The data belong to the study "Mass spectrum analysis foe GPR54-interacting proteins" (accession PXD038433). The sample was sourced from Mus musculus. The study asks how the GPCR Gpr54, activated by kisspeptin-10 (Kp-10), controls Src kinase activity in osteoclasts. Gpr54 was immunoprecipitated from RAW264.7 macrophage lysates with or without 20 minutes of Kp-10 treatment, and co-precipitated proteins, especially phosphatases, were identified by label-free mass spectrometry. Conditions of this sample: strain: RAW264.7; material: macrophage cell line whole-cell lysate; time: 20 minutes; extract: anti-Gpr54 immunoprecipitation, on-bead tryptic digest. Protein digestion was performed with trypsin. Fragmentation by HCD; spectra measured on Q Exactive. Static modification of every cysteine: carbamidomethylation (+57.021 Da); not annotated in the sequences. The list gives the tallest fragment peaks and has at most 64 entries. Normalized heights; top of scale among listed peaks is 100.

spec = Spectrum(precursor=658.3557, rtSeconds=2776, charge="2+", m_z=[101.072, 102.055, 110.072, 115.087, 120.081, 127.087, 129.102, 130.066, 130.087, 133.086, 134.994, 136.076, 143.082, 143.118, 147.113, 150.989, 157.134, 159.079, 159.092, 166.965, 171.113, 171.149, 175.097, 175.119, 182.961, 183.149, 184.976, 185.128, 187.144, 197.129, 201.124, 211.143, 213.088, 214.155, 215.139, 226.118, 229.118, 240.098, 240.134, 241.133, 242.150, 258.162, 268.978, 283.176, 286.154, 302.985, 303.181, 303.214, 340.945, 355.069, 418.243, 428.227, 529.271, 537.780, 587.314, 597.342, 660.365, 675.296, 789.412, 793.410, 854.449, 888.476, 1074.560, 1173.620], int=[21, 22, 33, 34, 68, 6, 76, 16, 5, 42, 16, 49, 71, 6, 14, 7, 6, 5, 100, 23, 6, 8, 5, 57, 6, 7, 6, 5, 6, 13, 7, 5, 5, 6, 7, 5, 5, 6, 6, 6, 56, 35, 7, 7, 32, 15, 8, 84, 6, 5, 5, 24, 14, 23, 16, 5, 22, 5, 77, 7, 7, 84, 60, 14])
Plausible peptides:
- (carb)-VVWVEEIDKR	possible
- (carb)-VVWVEELDKR	possible
Peaks accounted for, taking the likeliest candidate: 102.055 is imm. E, 115.087 is a_1, 143.082 is b_1, 159.092 is imm. W, 175.119 is y_1, 201.124 is internal VE-CO, 214.155 is a_2, 229.118 is internal VE, 242.150 is b_2, 258.162 is internal VW-CO, 286.154 is internal VW, 303.214 is y_2, 418.243 is y_3, 428.227 is b_3, 529.271 is y_8-NH3++, 537.780 is y_8++, 587.314 is y_9++, 660.365 is y_5, 789.412 is y_6, 888.476 is y_7, 1074.560 is y_8, 1173.620 is y_9